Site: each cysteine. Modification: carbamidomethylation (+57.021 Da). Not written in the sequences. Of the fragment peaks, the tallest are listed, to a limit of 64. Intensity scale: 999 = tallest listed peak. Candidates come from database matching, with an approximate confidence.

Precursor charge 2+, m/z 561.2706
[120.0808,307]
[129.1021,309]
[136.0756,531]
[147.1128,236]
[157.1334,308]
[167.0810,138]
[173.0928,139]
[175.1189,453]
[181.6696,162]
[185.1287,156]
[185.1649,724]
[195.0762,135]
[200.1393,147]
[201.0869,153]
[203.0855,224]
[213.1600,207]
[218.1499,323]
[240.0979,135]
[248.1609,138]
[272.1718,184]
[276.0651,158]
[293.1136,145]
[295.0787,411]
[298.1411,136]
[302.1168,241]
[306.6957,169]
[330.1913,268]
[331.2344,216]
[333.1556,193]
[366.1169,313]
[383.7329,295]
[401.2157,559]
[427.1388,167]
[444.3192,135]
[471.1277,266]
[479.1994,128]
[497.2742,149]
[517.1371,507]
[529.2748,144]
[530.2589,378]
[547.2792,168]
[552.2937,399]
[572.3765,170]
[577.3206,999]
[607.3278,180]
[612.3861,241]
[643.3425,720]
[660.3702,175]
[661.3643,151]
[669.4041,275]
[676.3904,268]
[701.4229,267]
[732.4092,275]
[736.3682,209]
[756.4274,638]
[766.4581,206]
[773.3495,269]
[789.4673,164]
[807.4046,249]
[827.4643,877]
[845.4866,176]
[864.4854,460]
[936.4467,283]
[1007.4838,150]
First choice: M(ox)M(ox)ALLEPER (99%)
Mods: oxidation on M1 and oxidation on M2
Precursor error: +0.9 ppm
Matched intensity: 27%
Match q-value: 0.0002
Species: Mycobacterium tuberculosis
Precursor neutral mass: 1120.527 Da
Order not fixed by the main ion series: P7-E8
Ion assignments:
mz,ion
175.1189,y(1)+
295.0787,b(2)+
302.1168,b(3)-CH4SO+
366.1169,b(3)+
401.2157,y(3)+
479.1994,b(4)+
529.2748,parent-CH4SO++
530.2589,y(4)+
643.3425,y(5)+
756.4274,y(6)+
827.4643,y(7)+
Probable second peptide in the scan: QEYEQLIAK (2+, m/z 561.30): y(1)+ 147.1128, y(2)+ 218.1499, y(3)+ 331.2344, y(4)+ 444.3192, y(5)+ 572.3765, y(6)+ 701.4229, y(7)+ 864.4854

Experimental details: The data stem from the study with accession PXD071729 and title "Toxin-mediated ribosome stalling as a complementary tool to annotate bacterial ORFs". Organism(s): Mycobacterium tuberculosis H37Rv. The digest was prepared with trypsin. Instrument = Orbitrap Eclipse.